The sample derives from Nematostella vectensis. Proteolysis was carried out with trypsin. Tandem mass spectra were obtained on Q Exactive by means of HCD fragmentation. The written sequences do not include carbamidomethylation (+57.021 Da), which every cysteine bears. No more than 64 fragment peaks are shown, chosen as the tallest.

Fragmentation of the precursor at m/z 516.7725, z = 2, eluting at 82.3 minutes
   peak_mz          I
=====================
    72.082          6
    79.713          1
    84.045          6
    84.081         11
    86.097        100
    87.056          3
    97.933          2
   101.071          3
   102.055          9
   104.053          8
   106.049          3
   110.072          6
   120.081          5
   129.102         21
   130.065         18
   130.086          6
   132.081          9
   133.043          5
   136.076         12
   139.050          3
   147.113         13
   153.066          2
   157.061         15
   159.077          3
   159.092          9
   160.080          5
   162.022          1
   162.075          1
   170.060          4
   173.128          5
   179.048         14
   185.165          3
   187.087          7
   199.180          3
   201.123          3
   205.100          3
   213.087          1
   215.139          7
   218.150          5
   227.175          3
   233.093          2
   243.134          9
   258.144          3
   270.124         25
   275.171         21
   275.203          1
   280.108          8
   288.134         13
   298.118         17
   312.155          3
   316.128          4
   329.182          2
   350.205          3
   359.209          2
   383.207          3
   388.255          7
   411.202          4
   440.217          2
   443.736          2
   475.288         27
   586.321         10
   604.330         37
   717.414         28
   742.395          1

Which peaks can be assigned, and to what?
{"y1": 147.11, "y2": 218.15, "y3": 275.17, "y4": 388.26, "y5": 475.29, "y6": 604.33, "y7": 717.41, "y7++": 359.21, "b2": 316.13, "y1-H2O": 129.10, "y1-NH3": 130.09, "y2-NH3": 201.12, "y3-NH3": 258.14, "y6-H2O": 586.32, "y7-H2O++": 350.21, "y8-NH3++": 443.74, "b2-H2O": 298.12, "b3-H2O": 411.20, "a1": 102.06, "a2": 288.13, "int LE-CO": 215.14, "int LE": 243.13, "int SLGA": 329.18, "immonium E-H2O": 84.05, "immonium K-NH3": 84.08, "immonium L/I": 86.10, "immonium W": 159.09}

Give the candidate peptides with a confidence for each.
EWLESLGAK (secure, 99%)

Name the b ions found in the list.
b2.